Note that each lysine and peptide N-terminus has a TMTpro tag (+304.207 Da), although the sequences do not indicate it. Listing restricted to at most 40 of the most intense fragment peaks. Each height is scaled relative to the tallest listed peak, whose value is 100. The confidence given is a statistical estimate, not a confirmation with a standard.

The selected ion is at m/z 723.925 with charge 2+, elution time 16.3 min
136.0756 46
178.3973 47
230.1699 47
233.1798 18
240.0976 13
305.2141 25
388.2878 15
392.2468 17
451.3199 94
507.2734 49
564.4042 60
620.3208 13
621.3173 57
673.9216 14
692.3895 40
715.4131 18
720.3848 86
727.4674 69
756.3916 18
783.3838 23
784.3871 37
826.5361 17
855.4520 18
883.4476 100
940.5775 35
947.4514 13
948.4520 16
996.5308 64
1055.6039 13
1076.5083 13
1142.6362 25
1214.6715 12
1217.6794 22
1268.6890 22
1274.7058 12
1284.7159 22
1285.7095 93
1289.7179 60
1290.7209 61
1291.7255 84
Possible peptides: {"SDNVYLK": "99%"}
Mods: only the fixed ones
Calculated mass: 1445.8375 Da
Share of listed intensity explained: 54%
Protein: Large ribosomal subunit protein eL18B (RPL18B, P0CX50)
Position in protein: 21-27
Measured neutral mass: 1445.835 Da
Annotation: y1 +K = 451.3199 | y2 +L = 564.4042 | y3 +Y = 727.4674 | y4 +V = 826.5361 | y5 +N = 940.5775 | y6 +D = 1055.6039 | b1 +S = 392.2468 | b2 +D = 507.2734 | b3 +N = 621.3173 | b4 +V = 720.3848 | b5 +Y = 883.4476 | b6 +L = 996.5308 | a4 = 692.3895 | a5 = 855.4520 | p-NH3²⁺ = 715.4131 | immonium Y = 136.0756 | tag ion = 305.2141

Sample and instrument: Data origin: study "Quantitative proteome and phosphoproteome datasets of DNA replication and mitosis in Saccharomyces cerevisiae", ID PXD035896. Sampled organism(s): Saccharomyces cerevisiae. The study profiles proteome and phosphoproteome changes during S-phase progression and mitotic arrest in budding yeast. Triplicate cultures were synchronized in G1 with alpha factor and released into fresh medium (harvested at 30 and 40 min, early and late S-phase) or into nocodazole (harvested at 90 min, mitotic arrest). Samples were multiplexed with TMT isobaric tags. Recorded for this sample: strain: W303; material: cells; genotype: wild type; medium: YEPD (yeast extract, peptone, glucose); method: TMT isobaric labelling. Digestion protease: trypsin. Tandem mass spectra were obtained by HCD.